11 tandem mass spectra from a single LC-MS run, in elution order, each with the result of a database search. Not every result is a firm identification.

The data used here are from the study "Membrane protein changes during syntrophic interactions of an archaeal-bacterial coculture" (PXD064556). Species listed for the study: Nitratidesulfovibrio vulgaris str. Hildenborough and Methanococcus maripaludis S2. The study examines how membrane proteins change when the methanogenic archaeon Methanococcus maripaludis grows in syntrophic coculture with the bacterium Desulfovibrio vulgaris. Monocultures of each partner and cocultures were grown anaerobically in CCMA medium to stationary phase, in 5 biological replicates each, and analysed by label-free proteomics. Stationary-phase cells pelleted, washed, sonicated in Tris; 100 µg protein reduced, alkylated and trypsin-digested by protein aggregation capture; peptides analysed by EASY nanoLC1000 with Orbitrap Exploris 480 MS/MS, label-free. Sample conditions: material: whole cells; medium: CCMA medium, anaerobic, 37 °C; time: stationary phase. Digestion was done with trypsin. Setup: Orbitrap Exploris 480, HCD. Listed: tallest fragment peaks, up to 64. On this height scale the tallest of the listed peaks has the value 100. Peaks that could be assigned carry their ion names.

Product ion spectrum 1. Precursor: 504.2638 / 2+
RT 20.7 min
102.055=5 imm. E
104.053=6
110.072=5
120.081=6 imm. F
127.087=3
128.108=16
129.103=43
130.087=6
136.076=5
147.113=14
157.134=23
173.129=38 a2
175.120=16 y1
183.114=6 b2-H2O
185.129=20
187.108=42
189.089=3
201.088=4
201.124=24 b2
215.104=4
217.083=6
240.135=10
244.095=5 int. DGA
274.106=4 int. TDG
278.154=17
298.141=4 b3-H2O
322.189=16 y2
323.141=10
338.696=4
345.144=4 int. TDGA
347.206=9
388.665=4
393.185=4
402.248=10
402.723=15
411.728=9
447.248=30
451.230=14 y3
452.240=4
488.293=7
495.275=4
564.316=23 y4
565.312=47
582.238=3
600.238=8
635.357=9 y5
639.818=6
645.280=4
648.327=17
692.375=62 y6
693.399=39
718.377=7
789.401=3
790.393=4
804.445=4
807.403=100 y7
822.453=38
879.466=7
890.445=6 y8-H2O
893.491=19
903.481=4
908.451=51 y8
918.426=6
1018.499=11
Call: VTDGAIEFR (confidence 0.99)

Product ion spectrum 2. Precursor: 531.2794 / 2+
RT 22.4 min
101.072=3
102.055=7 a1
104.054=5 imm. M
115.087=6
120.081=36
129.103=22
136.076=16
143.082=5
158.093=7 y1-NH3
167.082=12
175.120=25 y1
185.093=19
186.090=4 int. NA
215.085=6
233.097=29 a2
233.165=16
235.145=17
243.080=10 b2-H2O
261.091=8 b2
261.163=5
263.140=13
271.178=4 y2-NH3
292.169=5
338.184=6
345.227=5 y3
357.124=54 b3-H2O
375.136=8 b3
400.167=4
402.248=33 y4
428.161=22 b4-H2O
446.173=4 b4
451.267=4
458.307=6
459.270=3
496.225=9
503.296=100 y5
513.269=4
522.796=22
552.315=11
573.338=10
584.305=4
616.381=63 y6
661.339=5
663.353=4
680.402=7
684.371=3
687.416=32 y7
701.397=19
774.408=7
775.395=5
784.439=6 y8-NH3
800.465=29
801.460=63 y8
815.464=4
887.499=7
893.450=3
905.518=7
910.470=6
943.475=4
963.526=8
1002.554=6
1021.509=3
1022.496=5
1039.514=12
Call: EMNALTGGLR (confidence 0.99)

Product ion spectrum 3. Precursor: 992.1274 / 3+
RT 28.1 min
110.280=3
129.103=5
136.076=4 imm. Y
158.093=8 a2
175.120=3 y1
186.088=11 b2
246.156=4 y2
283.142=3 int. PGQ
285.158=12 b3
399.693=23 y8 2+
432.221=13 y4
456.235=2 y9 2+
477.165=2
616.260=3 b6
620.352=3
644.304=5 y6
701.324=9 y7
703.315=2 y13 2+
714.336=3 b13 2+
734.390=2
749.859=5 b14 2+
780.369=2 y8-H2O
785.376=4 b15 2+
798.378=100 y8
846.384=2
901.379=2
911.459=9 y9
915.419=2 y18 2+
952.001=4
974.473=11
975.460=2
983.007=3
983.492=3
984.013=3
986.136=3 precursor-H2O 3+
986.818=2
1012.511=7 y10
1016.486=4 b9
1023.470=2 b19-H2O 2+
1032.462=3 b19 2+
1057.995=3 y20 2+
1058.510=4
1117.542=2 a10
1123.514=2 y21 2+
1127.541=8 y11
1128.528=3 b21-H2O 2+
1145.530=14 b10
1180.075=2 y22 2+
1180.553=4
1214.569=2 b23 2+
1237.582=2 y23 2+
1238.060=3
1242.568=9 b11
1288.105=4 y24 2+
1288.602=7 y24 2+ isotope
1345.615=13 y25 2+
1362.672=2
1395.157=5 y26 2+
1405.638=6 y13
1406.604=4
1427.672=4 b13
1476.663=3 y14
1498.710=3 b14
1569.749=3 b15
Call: NAVDTDLMREPGQAAYDDTLPGPDGEAR (confidence 0.99)

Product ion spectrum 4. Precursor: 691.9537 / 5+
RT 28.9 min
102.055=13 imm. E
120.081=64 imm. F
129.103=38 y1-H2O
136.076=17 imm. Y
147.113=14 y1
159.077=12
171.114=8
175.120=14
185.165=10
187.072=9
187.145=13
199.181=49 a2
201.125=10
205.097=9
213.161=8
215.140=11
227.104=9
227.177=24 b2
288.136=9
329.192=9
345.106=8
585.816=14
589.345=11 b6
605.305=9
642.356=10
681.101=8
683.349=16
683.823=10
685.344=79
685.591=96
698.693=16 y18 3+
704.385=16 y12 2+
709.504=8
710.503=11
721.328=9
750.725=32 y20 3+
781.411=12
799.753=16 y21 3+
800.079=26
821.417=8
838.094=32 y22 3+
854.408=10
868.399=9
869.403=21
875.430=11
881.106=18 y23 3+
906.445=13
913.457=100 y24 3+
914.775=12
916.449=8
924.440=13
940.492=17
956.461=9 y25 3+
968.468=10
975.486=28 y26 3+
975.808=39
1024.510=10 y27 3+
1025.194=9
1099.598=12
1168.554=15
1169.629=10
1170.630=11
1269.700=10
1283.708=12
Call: ILGTFGEPEDFGVATRNEDTELRGKINEGYK (confidence 0.90)

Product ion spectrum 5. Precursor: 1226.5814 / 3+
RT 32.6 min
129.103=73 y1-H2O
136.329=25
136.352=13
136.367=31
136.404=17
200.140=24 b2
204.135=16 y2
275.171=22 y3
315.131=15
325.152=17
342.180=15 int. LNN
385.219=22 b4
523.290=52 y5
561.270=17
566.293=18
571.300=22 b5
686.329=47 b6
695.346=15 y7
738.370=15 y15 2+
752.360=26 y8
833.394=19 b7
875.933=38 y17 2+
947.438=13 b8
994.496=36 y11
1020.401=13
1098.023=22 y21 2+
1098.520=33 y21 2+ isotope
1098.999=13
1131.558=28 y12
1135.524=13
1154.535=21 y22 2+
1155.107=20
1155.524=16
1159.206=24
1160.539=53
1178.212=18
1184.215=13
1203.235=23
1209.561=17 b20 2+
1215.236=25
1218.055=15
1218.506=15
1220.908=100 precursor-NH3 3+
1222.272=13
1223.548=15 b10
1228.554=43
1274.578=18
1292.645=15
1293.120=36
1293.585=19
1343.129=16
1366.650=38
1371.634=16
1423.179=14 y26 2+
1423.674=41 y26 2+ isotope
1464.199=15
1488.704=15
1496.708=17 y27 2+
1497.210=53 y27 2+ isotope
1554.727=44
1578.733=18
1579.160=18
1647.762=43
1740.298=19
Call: AKGQWDFNFEFLNNTDFQSKEHGGKGGDTFAGK (confidence 0.99)

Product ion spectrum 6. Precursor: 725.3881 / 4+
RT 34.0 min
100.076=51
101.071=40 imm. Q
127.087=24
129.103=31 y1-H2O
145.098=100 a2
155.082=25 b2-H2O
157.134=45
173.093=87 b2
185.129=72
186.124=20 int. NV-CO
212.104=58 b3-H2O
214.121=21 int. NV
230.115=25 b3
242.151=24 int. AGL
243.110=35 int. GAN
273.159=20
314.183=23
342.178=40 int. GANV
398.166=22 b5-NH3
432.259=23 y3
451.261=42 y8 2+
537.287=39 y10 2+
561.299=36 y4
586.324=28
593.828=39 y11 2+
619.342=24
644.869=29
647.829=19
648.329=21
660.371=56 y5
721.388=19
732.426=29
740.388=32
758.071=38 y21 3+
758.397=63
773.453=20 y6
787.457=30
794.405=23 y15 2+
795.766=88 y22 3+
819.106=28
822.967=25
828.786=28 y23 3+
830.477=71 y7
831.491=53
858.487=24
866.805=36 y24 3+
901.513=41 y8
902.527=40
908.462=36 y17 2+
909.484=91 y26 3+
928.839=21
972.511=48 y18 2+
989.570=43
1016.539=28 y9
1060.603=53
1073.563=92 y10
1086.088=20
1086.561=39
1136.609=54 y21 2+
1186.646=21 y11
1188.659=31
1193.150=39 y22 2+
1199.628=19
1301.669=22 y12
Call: ATGANVITNIKDLSAQDLGDAGLVEERK (confidence 0.99)
Looks chimeric with: IALQQQDKEQAATALVQASAVLDKAASK (4+), giving 185.129 b2 | 619.342 y6 | 732.426 y7 | 989.570 y10 | 1060.603 y11 | 1188.659 y12

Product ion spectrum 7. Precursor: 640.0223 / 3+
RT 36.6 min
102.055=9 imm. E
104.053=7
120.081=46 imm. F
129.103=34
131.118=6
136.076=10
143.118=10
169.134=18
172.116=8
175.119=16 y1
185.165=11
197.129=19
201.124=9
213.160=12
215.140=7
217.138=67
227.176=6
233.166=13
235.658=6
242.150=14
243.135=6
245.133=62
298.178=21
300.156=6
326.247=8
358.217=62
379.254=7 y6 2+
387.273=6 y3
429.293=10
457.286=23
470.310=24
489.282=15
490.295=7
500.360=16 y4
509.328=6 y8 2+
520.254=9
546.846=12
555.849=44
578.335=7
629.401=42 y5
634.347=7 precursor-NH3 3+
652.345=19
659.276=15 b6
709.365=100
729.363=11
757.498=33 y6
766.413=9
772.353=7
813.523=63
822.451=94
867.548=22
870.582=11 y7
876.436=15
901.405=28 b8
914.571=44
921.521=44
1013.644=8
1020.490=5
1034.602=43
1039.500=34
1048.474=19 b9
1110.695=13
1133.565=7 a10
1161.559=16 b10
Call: GENRSDIEFLKELIVR (confidence 0.99)
Looks chimeric with: MILVIGYGSLGR (2+), giving 245.133 b2 | 358.217 b3 | 457.286 b4 | 489.282 y5 | 652.345 y6 | 709.365 y7 | 822.451 y8 | 921.521 y9 | 1034.602 y10

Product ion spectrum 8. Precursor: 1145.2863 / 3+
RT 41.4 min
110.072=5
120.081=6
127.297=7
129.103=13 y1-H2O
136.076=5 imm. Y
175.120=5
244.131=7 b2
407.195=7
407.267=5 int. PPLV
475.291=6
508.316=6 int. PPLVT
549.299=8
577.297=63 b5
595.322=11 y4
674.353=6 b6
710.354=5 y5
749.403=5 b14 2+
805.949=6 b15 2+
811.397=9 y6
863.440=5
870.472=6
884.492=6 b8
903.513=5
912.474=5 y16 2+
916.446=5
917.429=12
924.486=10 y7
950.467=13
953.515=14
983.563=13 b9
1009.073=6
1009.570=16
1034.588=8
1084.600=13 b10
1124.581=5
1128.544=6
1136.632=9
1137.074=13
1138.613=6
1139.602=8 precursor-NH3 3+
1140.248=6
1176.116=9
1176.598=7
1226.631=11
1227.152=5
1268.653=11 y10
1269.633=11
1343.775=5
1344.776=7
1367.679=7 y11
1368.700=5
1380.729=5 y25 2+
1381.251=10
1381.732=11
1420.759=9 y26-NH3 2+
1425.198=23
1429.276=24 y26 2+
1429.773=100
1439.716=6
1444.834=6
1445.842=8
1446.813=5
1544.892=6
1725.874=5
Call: KDLGYPPLVTPTSQIVGTQAVMNVLTDERYK (confidence 0.90)

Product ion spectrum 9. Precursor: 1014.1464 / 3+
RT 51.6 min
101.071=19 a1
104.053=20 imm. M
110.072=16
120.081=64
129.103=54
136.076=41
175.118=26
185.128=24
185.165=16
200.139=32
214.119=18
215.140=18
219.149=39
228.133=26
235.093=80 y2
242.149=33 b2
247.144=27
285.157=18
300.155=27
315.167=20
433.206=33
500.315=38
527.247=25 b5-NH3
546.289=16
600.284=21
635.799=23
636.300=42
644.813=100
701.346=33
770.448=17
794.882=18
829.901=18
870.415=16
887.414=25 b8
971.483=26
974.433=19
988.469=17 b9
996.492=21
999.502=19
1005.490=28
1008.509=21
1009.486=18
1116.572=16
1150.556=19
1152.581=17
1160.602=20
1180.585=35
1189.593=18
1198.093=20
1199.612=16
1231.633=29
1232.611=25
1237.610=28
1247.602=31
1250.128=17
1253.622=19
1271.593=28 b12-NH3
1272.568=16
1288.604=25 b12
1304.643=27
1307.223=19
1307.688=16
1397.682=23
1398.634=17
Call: QITNSTNQTTQALADAISDATSQMSNITD (confidence 0.60) or another sequence or form (confidence 0.40)

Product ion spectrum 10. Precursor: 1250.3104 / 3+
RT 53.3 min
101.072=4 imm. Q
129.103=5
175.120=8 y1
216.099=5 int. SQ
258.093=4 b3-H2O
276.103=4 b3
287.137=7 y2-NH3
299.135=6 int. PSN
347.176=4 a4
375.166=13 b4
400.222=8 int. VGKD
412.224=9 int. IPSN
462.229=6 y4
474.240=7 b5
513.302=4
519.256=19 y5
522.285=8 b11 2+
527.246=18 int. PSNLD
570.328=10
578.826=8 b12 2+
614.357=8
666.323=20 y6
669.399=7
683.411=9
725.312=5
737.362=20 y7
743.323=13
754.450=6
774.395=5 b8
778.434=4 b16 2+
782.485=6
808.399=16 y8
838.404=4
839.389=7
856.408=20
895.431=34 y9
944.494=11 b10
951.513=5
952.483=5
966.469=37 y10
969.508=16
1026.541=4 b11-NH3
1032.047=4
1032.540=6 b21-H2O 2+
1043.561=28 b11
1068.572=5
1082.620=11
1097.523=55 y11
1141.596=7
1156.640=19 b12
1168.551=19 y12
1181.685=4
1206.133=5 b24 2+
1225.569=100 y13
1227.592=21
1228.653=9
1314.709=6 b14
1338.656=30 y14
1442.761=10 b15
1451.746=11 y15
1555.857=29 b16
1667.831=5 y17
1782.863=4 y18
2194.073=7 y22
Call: GSMVVGKDGLVIASQIPSNLDSELIGAMASAAFGSAER (confidence 0.99)

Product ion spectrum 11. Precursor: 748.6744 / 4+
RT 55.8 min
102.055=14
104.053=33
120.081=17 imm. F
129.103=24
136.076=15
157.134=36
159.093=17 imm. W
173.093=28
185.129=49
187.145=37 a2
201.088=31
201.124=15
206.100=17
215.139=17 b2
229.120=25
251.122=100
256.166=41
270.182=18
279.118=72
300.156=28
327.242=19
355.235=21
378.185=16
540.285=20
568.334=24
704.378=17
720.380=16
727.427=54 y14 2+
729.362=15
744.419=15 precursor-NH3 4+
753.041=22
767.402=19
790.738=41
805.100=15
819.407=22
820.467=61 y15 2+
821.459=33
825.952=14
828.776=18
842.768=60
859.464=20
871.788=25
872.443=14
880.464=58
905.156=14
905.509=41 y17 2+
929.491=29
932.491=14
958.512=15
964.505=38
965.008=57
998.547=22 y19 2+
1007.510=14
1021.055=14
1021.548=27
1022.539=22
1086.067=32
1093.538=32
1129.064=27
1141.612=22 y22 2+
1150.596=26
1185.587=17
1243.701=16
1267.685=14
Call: TIPVSLVTNADAGLWGAAIFALLHAGTRR (confidence 0.60) or another sequence or form (confidence 0.40)